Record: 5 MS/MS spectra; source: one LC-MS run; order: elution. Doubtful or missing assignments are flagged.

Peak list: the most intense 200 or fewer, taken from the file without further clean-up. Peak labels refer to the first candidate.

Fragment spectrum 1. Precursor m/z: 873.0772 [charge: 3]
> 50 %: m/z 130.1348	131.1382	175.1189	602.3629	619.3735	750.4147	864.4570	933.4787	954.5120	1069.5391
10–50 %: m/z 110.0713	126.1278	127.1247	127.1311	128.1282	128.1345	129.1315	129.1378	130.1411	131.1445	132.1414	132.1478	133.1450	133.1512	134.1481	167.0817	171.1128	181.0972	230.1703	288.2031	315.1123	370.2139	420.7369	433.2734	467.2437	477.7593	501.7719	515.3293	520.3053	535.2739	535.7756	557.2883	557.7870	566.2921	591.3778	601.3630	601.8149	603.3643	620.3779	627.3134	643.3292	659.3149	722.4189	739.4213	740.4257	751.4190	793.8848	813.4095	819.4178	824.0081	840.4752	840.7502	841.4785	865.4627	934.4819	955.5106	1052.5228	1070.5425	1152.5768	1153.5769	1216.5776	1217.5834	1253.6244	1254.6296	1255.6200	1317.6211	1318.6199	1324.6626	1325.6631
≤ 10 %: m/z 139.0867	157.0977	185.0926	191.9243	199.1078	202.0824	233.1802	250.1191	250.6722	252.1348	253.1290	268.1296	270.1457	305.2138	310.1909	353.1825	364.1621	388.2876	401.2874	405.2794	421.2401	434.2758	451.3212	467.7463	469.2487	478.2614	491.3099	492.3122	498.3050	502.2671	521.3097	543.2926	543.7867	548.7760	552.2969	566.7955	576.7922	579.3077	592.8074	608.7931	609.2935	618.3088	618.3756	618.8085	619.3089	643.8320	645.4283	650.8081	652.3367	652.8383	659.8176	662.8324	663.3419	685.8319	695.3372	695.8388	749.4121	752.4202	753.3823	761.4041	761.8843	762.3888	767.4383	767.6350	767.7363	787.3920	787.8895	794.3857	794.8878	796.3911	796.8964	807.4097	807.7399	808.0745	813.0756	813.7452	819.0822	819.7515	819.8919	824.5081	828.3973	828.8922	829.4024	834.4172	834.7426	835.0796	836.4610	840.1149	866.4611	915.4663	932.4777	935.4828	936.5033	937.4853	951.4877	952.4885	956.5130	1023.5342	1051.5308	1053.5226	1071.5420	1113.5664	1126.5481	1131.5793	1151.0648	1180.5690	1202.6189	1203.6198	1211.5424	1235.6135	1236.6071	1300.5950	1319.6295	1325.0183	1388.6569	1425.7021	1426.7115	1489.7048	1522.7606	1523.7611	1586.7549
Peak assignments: 175.12 [y1+], 288.20 [y2+], 401.29 [y3+], 515.33 [y4+], 602.36 [y5+], 739.42 [y6+], 370.21 [y6++], 840.48 [y7+], 420.74 [y7++], 954.51 [y8+], 477.76 [y8++], 1069.54 [y9+], 535.27 [y9++], 1216.58 [y10+], 608.79 [y10++], 1317.62 [y11+], 659.31 [y11++], 1388.66 [y12+], 433.27 [b1+], 520.31 [b2+], 619.37 [b3+], 750.41 [b4+], 864.46 [b5+], 951.49 [b6+], 1300.60 [b9+], 498.31 [y4-NH3+], 936.50 [y8-H2O+], 937.49 [y8-NH3+], 469.25 [y8-NH3++], 1051.53 [y9-H2O+], 1152.58 [y10-CH4SO+], 576.79 [y10-CH4SO++], 1253.62 [y11-CH4SO+], 627.31 [y11-CH4SO++], 650.81 [y11-NH3++], 1324.66 [y12-CH4SO+], 685.83 [y12-H2O++], 828.40 [y15-H3PO4++], 601.36 [b3-H2O+], 933.48 [b6-H2O+], 1131.58 [b8-H3PO4+], 1211.54 [b8-H2O+], 1202.62 [b9-H3PO4+], 405.28 [a1+], 591.38 [a3+], 722.42 [a4+], 836.46 [a5+], 157.10 [int(SP-CO)], 167.08 [int(SP-H2O)], 185.09 [int(SP)], 202.08 [int(NS)], 110.07 [imm(H)], 305.21 [tag ion], 126.13 [reporter], 127.12 [reporter], 127.13 [reporter], 128.13 [reporter], 128.13 [reporter], 129.13 [reporter], 129.14 [reporter], 130.13 [reporter], 130.14 [reporter], 131.14 [reporter], 131.14 [reporter], 132.14 [reporter], 132.15 [reporter], 133.15 [reporter], 133.15 [reporter], 134.15 [reporter], 421.24 [y7++ isotope], 434.28 [b1+ isotope], 478.26 [y8++ isotope], 521.31 [b2+ isotope], 535.78 [y9++ isotope], 603.36 [y5+ isotope], 609.29 [y10++ isotope], 620.38 [b3+ isotope], 659.82 [y11++ isotope], 740.43 [y6+ isotope], 751.42 [b4+ isotope], 752.42 [b4+ 2nd isotope], 828.89 [y15-H3PO4++ isotope], 841.48 [y7+ isotope], 865.46 [b5+ isotope], 866.46 [b5+ 2nd isotope], 934.48 [b6-H2O+ isotope], 935.48 [b6-H2O+ 2nd isotope], 952.49 [b6+ isotope], 955.51 [y8+ isotope], 956.51 [y8+ 2nd isotope], 1070.54 [y9+ isotope], 1071.54 [y9+ 2nd isotope], 1153.58 [y10-CH4SO+ isotope], 1203.62 [b9-H3PO4+ isotope], 1217.58 [y10+ isotope], 1254.63 [y11-CH4SO+ isotope], 1318.62 [y11+ isotope], 1319.63 [y11+ 2nd isotope], 1325.66 [y12-CH4SO+ isotope]
Interpretation: [+304.2071]-QSVMNSPT[+79.9663]ATM[+15.9949]N[+0.9840]NTHSNILR
How sure: 90%
Not ruled out: n/a

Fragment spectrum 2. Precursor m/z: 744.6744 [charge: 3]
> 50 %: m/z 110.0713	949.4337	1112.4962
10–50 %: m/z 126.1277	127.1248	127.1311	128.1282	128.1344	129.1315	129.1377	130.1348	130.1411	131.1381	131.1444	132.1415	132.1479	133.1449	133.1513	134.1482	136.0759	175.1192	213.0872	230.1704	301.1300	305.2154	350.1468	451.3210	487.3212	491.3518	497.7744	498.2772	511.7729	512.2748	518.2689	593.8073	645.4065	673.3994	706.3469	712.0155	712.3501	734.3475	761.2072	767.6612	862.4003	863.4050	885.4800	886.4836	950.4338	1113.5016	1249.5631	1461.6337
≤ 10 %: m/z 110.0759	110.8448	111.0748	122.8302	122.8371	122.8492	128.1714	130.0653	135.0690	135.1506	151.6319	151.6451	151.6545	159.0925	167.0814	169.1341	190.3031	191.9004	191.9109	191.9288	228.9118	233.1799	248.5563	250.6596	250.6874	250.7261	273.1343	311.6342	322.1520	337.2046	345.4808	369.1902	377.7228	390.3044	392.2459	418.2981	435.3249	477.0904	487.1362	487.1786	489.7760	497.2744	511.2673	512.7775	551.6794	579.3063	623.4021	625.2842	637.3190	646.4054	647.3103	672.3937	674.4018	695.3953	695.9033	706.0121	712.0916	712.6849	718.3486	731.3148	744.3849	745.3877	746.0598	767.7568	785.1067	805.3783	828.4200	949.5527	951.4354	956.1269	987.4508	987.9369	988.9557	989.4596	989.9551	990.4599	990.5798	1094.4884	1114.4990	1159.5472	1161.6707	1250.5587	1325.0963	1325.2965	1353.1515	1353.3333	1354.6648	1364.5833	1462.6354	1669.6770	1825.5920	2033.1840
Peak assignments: 175.12 [y1+], 518.27 [y4+], 647.31 [y5+], 734.35 [y6+], 805.38 [y7+], 862.40 [y8+], 949.43 [y9+], 1112.50 [y10+], 1249.56 [y11+], 625.28 [y11++], 1364.58 [y12+], 1461.63 [y13+], 731.31 [y13++], 418.30 [b1+], 1094.49 [y10-H2O+], 487.32 [b2-H3PO4+], 673.40 [b3-H3PO4+], 885.48 [b5-H3PO4+], 511.77 [b6-H3PO4++], 390.30 [a1+], 712.02 [precursor-H3PO4+++], 213.09 [int(PN[+0.9840])], 273.13 [int(HY-CO)], 301.13 [int(HY)], 350.15 [int(PN[+0.9840]H)], 110.07 [imm(H)], 136.08 [imm(Y)], 159.09 [imm(W)], 305.22 [tag ion], 126.13 [reporter], 127.12 [reporter], 127.13 [reporter], 128.13 [reporter], 128.13 [reporter], 129.13 [reporter], 129.14 [reporter], 130.13 [reporter], 130.14 [reporter], 131.14 [reporter], 131.14 [reporter], 132.14 [reporter], 132.15 [reporter], 133.14 [reporter], 133.15 [reporter], 134.15 [reporter], 135.15 [reporter], 111.07 [imm(H) isotope], 512.27 [b6-H3PO4++ isotope], 512.78 [b6-H3PO4++ 2nd isotope], 674.40 [b3-H3PO4+ isotope], 712.35 [precursor-H3PO4+++ isotope], 712.68 [precursor-H3PO4+++ 2nd isotope], 863.41 [y8+ isotope], 886.48 [b5-H3PO4+ isotope], 950.43 [y9+ isotope], 951.44 [y9+ 2nd isotope], 1113.50 [y10+ isotope], 1114.50 [y10+ 2nd isotope], 1250.56 [y11+ isotope], 1462.64 [y13+ isotope]
Interpretation: [+304.2071]-LS[+79.9663]WPN[+0.9840]HYSGASENQTR
How sure: 90%
Not ruled out: n/a

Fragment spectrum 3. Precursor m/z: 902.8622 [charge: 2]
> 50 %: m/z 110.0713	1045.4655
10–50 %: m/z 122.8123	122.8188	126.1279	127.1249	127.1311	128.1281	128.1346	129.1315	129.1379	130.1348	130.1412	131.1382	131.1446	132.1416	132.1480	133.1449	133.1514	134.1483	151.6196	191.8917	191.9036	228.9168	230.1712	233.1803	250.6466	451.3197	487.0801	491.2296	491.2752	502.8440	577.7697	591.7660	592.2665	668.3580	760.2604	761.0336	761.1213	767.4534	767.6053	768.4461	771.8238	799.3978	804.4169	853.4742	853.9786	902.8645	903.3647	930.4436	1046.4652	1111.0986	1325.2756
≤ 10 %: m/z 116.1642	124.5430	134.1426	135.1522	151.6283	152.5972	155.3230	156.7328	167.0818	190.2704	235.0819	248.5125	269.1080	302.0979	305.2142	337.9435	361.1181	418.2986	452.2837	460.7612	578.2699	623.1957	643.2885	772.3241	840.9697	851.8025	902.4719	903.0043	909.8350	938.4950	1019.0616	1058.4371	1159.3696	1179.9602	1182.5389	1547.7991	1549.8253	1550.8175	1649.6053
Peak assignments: 623.20 [y6+], 760.26 [y7+], 452.28 [b1+], 668.36 [b3+], 799.40 [b4+], 930.44 [b5+], 1045.47 [b6+], 1182.54 [b7+], 591.77 [b7++], 771.82 [b11++], 902.86 [precursor++], 302.10 [int(GDE)], 361.12 [int(MGGD)], 110.07 [imm(H)], 305.21 [tag ion], 126.13 [reporter], 127.12 [reporter], 127.13 [reporter], 128.13 [reporter], 128.13 [reporter], 129.13 [reporter], 129.14 [reporter], 130.13 [reporter], 130.14 [reporter], 131.14 [reporter], 131.14 [reporter], 132.14 [reporter], 132.15 [reporter], 133.14 [reporter], 133.15 [reporter], 134.14 [reporter], 134.15 [reporter], 135.15 [reporter], 592.27 [b7++ isotope], 772.32 [b11++ isotope], 903.36 [precursor++ isotope], 1046.47 [b6+ isotope]
Interpretation: [+304.2071]-FSEMMDHMGGDED
How sure: 99%
Not ruled out: n/a

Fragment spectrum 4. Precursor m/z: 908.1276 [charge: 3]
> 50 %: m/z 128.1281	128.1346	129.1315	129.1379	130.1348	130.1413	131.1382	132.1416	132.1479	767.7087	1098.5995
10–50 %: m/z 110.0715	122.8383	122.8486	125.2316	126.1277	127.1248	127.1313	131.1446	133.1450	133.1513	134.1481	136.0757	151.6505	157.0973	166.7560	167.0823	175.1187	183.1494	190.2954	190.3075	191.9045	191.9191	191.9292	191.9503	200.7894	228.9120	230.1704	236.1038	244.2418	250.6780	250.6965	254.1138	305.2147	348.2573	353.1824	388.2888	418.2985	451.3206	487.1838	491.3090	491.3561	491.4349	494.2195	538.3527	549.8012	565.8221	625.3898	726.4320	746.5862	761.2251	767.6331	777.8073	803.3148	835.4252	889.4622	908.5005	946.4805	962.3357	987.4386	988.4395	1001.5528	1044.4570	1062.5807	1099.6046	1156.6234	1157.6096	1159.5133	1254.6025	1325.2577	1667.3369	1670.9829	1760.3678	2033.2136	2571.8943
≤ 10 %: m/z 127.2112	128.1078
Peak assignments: 451.32 [y1+], 538.35 [y2+], 625.39 [y3+], 726.43 [y4+], 1001.55 [y7+], 1098.60 [y8+], 549.80 [y8++], 803.31 [b4+], 987.44 [b6+], 1044.46 [b7+], 1254.60 [b9+], 889.46 [b6-H3PO4+], 946.48 [b7-H3PO4+], 1156.62 [b9-H3PO4+], 305.21 [tag ion], 126.13 [reporter], 127.12 [reporter], 127.13 [reporter], 128.13 [reporter], 128.13 [reporter], 129.13 [reporter], 129.14 [reporter], 130.13 [reporter], 130.14 [reporter], 131.14 [reporter], 131.14 [reporter], 132.14 [reporter], 132.15 [reporter], 133.15 [reporter], 133.15 [reporter], 134.15 [reporter], 988.44 [b6+ isotope], 1099.60 [y8+ isotope]
Interpretation: [+304.2071]-SS[+79.9663]EDLAGPLPSSVPSSTTSSK[+304.2071]
How sure: 65%
Not ruled out: [+304.2071]-S[+79.9663]SEDLAGPLPSSVPSSTTSSK[+304.2071], 35%

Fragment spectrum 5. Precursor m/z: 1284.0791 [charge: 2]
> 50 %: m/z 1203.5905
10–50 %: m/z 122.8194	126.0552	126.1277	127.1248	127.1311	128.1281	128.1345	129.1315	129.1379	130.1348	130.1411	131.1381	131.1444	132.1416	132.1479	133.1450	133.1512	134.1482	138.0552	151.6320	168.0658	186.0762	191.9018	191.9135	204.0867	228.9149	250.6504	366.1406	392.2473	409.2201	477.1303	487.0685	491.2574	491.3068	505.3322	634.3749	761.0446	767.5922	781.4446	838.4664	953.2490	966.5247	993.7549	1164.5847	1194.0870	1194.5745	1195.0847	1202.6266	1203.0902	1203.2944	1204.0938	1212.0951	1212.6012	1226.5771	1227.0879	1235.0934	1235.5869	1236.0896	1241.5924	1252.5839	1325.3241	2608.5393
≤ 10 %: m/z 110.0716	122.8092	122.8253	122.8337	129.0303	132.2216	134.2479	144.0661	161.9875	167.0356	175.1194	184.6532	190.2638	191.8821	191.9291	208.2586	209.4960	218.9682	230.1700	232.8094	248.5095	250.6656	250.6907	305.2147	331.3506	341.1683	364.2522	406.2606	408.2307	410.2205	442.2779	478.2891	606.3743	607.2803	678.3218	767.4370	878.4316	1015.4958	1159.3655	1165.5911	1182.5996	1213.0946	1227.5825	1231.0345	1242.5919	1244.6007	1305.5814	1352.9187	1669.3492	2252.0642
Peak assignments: 175.12 [y1+], 409.22 [y3+], 1305.58 [y11+], 392.25 [b1+], 505.33 [b2+], 634.37 [b3+], 781.44 [b4+], 838.47 [b5+], 966.52 [b6+], 678.32 [y6-CH4SO+], 1015.50 [y9-CH4SO+], 1241.59 [y11-CH4SO+], 1164.58 [b8-H3PO4+], 364.25 [a1+], 606.37 [a3+], 1235.09 [precursor-H3PO4++], 110.07 [imm(H)], 305.21 [tag ion], 126.13 [reporter], 127.12 [reporter], 127.13 [reporter], 128.13 [reporter], 128.13 [reporter], 129.13 [reporter], 129.14 [reporter], 130.13 [reporter], 130.14 [reporter], 131.14 [reporter], 131.14 [reporter], 132.14 [reporter], 132.15 [reporter], 133.15 [reporter], 133.15 [reporter], 134.15 [reporter], 410.22 [y3+ isotope], 1165.59 [b8-H3PO4+ isotope], 1235.59 [precursor-H3PO4++ isotope], 1236.09 [precursor-H3PO4++ 2nd isotope], 1242.59 [y11-CH4SO+ isotope]
Interpretation: [+304.2071]-SIEFGQES[+79.9663]PEHSLAM[+15.9949]DFSR
How sure: 75%
Not ruled out: [+304.2071]-SIEFGQESPEHS[+79.9663]LAM[+15.9949]DFSR, 25%

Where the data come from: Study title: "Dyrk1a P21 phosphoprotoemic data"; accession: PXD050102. This one is from Mus musculus. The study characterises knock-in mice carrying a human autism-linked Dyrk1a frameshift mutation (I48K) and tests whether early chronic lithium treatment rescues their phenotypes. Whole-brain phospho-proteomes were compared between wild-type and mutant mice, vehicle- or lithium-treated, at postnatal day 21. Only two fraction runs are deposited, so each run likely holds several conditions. The sample: material: whole brain; time: postnatal day 21; extract: phosphopeptide immunoaffinity enrichment. Proteins were cut into peptides with trypsin. Mass spectrometer: Orbitrap Fusion. Fragmentation method: HCD.